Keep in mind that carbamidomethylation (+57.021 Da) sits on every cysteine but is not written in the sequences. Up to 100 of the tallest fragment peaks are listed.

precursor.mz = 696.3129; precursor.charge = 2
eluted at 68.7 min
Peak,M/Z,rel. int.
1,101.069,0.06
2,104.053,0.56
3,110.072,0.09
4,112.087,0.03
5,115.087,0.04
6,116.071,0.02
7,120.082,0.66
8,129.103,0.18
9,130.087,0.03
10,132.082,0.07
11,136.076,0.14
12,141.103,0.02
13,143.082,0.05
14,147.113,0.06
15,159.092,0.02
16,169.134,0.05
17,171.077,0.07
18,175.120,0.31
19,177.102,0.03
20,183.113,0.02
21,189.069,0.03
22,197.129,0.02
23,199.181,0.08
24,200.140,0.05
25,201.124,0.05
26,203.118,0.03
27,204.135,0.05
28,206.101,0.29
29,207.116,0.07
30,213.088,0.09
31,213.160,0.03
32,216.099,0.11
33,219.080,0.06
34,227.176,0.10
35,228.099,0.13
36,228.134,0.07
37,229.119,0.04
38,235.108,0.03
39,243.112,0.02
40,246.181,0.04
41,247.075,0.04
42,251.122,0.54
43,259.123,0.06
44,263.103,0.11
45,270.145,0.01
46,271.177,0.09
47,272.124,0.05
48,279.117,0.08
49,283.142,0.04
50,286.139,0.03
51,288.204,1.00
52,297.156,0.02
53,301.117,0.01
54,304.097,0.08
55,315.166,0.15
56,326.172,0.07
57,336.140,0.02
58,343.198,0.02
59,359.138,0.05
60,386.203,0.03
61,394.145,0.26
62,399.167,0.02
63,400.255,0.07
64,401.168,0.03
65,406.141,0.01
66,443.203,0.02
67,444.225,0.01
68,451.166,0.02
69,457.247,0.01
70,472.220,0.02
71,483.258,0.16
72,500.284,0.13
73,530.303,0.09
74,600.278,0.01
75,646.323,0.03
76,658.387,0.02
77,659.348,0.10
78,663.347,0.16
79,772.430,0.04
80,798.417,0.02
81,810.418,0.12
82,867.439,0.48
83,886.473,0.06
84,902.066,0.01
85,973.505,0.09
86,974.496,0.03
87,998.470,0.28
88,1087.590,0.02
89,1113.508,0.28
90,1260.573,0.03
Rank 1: MFDMGFYPDLR
Match confidence: 0.99
Error: +4.5 ppm; Matched intensity: 67%; Bond coverage: 9 of 10; Residues the ladder does not order: P8-D9
Peak annotations: {"104.053": "imm(M)", "112.087": "imm(R-NH3)", "120.082": "imm(F)", "136.076": "imm(Y)", "175.120": "y1", "189.069": "MG internal", "201.124": "DL-CO internal", "213.088": "PD internal", "219.080": "DM-CO internal", "229.119": "DL internal", "235.108": "FD-CO internal", "247.075": "DM internal", "251.122": "a2", "263.103": "FD internal", "271.177": "y2-NH3", "279.117": "b2", "288.204": "y2", "304.097": "DMG internal", "326.172": "PDL internal", "336.140": "MGF internal", "386.203": "y3-NH3", "394.145": "b3", "451.166": "FDMG internal", "483.258": "y4-NH3", "500.284": "y4", "646.323": "y5-NH3", "663.347": "y5", "810.418": "y6", "867.439": "y7", "998.470": "y8", "1113.508": "y9", "1260.573": "y10"}

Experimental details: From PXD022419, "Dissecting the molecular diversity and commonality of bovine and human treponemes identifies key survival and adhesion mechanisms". The digesting enzyme was trypsin. The experiment used Q Exactive as its mass spectrometer.